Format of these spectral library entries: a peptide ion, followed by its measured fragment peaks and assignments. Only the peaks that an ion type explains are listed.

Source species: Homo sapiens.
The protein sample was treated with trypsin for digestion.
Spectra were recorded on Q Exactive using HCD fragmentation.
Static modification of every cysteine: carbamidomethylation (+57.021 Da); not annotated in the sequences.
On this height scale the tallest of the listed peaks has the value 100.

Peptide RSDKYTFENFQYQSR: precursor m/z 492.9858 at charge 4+
101.071 13 immonium Q
102.055 5 immonium E
120.081 100 immonium F
136.076 78 immonium Y
158.092 4 y1-NH3
175.119 11 y1
221.128 7 internal TF-CO
245.124 4 y2-NH3
249.123 7 internal TF
262.151 18 y2
277.118 5 internal FE
292.129 9 internal QY
316.661 4 b5-H2O++
332.164 4 y5-H2O++
359.167 8 b3
372.199 4 y3-H2O
373.182 12 y3-NH3
376.192 5 b6++
390.209 32 y3
440.719 6 b7-H2O++
449.724 7 b7++
487.261 4 b4
505.240 5 b8-H2O++
514.245 8 b8++
553.272 81 y4
562.754 15 b9-NH3++
571.266 18 b9++
636.290 4 b10-NH3++
644.801 11 b10++
650.326 4 b5
664.304 26 y5-NH3
681.330 13 y5
733.360 3 b6-H2O
751.373 4 b6
Confidence in the match: high, 99%